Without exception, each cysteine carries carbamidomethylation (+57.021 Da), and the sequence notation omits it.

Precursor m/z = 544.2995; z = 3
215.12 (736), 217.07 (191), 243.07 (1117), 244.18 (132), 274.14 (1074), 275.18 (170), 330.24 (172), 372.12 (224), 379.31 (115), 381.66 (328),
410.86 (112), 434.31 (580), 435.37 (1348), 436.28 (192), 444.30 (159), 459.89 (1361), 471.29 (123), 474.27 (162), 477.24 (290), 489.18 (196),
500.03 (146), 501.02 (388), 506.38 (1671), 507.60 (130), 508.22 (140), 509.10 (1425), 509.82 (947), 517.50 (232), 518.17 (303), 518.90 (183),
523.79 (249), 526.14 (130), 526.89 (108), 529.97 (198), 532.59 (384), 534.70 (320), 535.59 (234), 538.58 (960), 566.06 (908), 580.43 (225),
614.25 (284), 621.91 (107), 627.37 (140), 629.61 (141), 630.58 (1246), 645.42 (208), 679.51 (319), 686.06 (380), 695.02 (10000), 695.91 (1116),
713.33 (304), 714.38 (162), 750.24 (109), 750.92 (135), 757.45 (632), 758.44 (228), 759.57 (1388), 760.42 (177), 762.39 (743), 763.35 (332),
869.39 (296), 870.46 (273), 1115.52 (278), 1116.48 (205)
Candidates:
* LEEELVRPIYN[+0.9840]VR (98%)
Formula: C73H119N19O23; Monoisotopic mass: 1629.8726 Da; Precursor mass error: +2.5 ppm; Explained intensity: 65%; Backbone bonds with an ion: 8 of 12; Precursor neutral mass: 1629.877 Da
Fragment annotation:
215.12 (736) <a2>, 217.07 (191) <n/a>, 243.07 (1117) <b2>, 244.18 (132) <n/a>, 274.14 (1074) <y2>, 275.18 (170) <n/a>, 330.24 (172) <n/a>, 372.12 (224) <n/a>, 379.31 (115) <n/a>, 381.66 (328) <y6^2>,
410.86 (112) <n/a>, 434.31 (580) <n/a>, 435.37 (1348) <b7^2>, 436.28 (192) <n/a>, 444.30 (159) <n/a>, 459.89 (1361) <y7^2>, 471.29 (123) <n/a>, 474.27 (162) <n/a>, 477.24 (290) <n/a>, 489.18 (196) <n/a>,
500.03 (146) <n/a>, 501.02 (388) <n/a>, 506.38 (1671) <n/a>, 507.60 (130) <n/a>, 508.22 (140) <n/a>, 509.10 (1425) <y8^2>, 509.82 (947) <n/a>, 517.50 (232) <n/a>, 518.17 (303) <n/a>, 518.90 (183) <n/a>,
523.79 (249) <n/a>, 526.14 (130) <n/a>, 526.89 (108) <n/a>, 529.97 (198) <n/a>, 532.59 (384) <n/a>, 534.70 (320) <n/a>, 535.59 (234) <n/a>, 538.58 (960) <prec-18^3>, 566.06 (908) <y9^2>, 580.43 (225) <n/a>,
614.25 (284) <b5>, 621.91 (107) <n/a>, 627.37 (140) <n/a>, 629.61 (141) <n/a>, 630.58 (1246) <y10^2>, 645.42 (208) <n/a>, 679.51 (319) <b11^2>, 686.06 (380) <n/a>, 695.02 (10000) <y11^2>, 695.91 (1116) <n/a>,
713.33 (304) <b6>, 714.38 (162) <b6 iso1>, 750.24 (109) <n/a>, 750.92 (135) <n/a>, 757.45 (632) <n/a>, 758.44 (228) <n/a>, 759.57 (1388) <y12^2>, 760.42 (177) <n/a>, 762.39 (743) <y6>, 763.35 (332) <y6 iso1>,
869.39 (296) <b7>, 870.46 (273) <n/a>, 1115.52 (278) <n/a>, 1116.48 (205) <n/a>

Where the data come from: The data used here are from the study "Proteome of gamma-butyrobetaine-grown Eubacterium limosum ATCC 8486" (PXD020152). The sample under study is from Eubacterium limosum. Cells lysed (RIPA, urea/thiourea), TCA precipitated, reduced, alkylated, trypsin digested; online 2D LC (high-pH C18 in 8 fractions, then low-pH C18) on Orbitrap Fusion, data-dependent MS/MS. The sample: strain: ATCC 8486; genome: CP019962.1; material: cells; treatment: gamma-butyrobetaine as growth substrate; dose: 50 mM; medium: defined anaerobic low salt medium. The peptides come from proteins digested with trypsin. Spectra were acquired on Orbitrap Fusion. Fragment masses are of low resolution, good to about 0.5 m/z.